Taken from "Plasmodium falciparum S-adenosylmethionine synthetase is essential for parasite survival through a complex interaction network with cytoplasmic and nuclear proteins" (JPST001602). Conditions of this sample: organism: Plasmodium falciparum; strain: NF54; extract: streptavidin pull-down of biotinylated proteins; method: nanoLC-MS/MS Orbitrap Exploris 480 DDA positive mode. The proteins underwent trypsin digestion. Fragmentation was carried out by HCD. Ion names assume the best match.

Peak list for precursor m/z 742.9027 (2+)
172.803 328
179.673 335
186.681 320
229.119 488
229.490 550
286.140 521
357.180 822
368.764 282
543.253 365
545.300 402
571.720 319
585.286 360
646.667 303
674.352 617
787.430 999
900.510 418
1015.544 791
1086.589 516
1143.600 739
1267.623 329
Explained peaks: y5+ = 545.300; y6+ +E = 674.352; y7+ +I = 787.430; y8+ +I = 900.510; y9+ +D = 1015.544; y10+ +A = 1086.589; y11+ +G = 1143.600; b2+ +ID = 229.119; b6+ = 585.286; int. DLG = 286.140
Proposed sequence: IDLGADIIENGLNK (99%)
Mods: none
Chemical formula: C64H109N17O23
Calculated mass: 1483.7882 Da
Error: +1.8 ppm
Precursor neutral mass: 1483.791 Da
Order not fixed by the main ion series: I1-D2, N10-K14